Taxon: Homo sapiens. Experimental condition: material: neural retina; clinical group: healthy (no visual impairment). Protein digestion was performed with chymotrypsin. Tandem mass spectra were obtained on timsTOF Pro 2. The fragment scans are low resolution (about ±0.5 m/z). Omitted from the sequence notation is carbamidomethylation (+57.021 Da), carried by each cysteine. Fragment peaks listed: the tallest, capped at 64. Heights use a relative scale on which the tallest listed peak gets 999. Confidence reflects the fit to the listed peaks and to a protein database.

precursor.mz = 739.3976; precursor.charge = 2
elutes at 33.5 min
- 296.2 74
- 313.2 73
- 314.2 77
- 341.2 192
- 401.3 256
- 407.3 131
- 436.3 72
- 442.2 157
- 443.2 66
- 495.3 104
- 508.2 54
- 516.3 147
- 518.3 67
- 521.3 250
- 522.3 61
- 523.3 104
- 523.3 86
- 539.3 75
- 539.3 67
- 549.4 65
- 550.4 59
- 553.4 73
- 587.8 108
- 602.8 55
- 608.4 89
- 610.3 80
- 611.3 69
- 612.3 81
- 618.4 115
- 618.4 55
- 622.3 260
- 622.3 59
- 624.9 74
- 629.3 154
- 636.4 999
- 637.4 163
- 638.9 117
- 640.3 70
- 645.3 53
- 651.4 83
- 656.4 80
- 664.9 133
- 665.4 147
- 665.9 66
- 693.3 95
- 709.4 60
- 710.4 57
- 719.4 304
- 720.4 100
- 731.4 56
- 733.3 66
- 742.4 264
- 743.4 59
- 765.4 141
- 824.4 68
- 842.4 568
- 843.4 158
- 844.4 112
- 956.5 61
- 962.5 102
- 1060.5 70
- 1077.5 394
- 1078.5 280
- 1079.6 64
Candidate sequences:
1. SPQPLLTPQDPTAL [90%]
PTMs: none
Elemental formula: C66H108N16O22
Precursor error: -1.2 ppm
Bond coverage: 5 of 13
Species: Homo sapiens
Measured neutral mass: 1476.781 Da
Stretches of unproven order: S1-Q3, P4-L5, T7-Q9, P11-L14
Annotated peaks: y4 401.3 | y5 516.3 | y8 842.4 | b3 313.2 | b5 523.3 | b6 636.4 | b9 962.5 | b10 1077.5 | y8-H2O 824.4 | b3-NH3 296.2 | b6-H2O 618.4 | b7-H2O 719.4 | b10-NH3 1060.5 | a5 495.3 | a6 608.4 | a7 709.4 | b6 isotope 637.4 | y8 isotope 843.4 | b10 isotope 1078.5